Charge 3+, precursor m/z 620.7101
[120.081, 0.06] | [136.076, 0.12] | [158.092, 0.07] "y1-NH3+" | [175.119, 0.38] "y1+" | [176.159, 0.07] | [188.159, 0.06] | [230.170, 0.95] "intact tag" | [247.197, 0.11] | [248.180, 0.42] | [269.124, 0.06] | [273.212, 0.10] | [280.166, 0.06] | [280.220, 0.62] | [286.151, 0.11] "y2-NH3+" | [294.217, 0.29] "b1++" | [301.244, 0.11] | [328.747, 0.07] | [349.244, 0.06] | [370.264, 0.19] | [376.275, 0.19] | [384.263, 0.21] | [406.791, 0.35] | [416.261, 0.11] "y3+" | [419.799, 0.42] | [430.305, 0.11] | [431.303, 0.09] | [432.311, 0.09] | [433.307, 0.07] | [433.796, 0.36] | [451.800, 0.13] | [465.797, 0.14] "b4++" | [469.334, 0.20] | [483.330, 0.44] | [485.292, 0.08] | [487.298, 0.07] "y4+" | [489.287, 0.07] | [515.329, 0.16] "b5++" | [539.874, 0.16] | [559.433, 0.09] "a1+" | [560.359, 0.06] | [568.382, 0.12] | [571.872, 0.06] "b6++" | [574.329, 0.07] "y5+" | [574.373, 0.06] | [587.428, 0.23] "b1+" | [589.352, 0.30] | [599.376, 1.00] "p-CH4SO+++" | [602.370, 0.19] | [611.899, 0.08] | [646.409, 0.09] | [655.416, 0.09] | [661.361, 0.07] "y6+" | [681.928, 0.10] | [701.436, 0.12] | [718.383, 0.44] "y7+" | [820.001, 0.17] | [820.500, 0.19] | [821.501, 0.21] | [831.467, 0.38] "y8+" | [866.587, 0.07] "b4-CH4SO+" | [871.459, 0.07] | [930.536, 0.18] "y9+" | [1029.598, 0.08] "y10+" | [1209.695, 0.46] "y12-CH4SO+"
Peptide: [+229.1629]-K[+229.1629]PM[+15.9949]VVLGSSALQR
Confidence in the match: 0.99
Modifications: a TMT 6/10/11-plex tag on the N-terminus, a TMT 6/10/11-plex tag on K1 and oxidation on M3; Theoretical neutral mass: 1859.1068 Da; Precursor mass error: +0.9 ppm; Cleavages seen: 10 of 12; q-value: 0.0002; Protein match: NADH-ubiquinone oxidoreductase 75 kDa subunit, mitochondrial (NDUFS1, P28331); Residues: 471-483; Organism: Homo sapiens; Neutral mass: 1859.108 Da; Order taken from the database: P2-M3, L11-Q12

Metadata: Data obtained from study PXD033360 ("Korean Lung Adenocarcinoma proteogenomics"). Sample: Homo sapiens. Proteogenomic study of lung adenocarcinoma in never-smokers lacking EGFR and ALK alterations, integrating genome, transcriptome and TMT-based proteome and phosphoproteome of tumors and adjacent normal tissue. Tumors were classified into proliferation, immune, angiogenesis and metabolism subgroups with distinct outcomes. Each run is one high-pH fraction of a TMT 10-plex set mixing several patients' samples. Conditions of this sample: material: lung tissue; clinical group: never-smoker lung adenocarcinoma without EGFR or ALK alteration; extract: tryptic peptides, high-pH reversed-phase fraction, global proteome; fraction: 24. The digestion used trypsin. The spectra come from Q Exactive, and fragmentation was by HCD.